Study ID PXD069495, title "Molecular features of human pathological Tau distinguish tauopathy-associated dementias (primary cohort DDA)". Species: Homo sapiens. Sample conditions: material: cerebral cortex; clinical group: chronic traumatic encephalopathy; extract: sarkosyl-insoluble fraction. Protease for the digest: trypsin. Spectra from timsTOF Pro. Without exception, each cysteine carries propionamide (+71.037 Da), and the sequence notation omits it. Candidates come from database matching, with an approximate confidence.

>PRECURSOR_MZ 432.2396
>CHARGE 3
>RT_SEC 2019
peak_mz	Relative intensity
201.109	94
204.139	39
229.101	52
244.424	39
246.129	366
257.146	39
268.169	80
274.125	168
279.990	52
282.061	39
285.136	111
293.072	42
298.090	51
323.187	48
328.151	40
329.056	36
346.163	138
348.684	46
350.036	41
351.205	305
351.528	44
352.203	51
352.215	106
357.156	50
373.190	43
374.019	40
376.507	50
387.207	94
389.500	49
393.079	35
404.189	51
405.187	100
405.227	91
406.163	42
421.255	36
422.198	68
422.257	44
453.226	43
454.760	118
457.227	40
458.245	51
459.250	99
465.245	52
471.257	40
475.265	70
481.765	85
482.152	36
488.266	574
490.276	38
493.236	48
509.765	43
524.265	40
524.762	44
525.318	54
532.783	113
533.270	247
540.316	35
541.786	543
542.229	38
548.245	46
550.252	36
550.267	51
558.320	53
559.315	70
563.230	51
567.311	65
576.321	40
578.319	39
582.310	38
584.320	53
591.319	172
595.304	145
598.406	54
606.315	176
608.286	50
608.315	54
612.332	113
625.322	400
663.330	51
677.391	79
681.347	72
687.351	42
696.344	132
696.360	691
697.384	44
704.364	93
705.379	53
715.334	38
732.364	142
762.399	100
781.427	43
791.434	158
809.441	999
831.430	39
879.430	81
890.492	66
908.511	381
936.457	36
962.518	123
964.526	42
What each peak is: 351.205 -> y3, 488.266 -> y4, 625.322 -> y5, 696.360 -> y6, 348.684 -> y6++, 809.441 -> y7, 405.227 -> y7++, 908.511 -> y8, 454.760 -> y8++, 541.786 -> y9++, 591.319 -> y10++, 387.207 -> b3, 533.270 -> y9-NH3++, 246.129 -> internal VC-CO, 274.125 -> internal VC, 285.136 -> internal HF, 346.163 -> internal AHH, 373.190 -> internal VCV, 421.255 -> internal VLAH, 422.198 -> internal HHF, 458.245 -> internal CVLA, 459.250 -> internal LAHH, 493.236 -> internal AHHF
Possible peptides:
1. LVCVLAHHFGK (confidence 0.99)
Mods: only the fixed ones
Error: -3.6 ppm
Explained intensity: 55%
Precursor neutral mass: 1293.697 Da
Specificity: one end was not made by the enzyme
Stretches of unproven order: F9-K11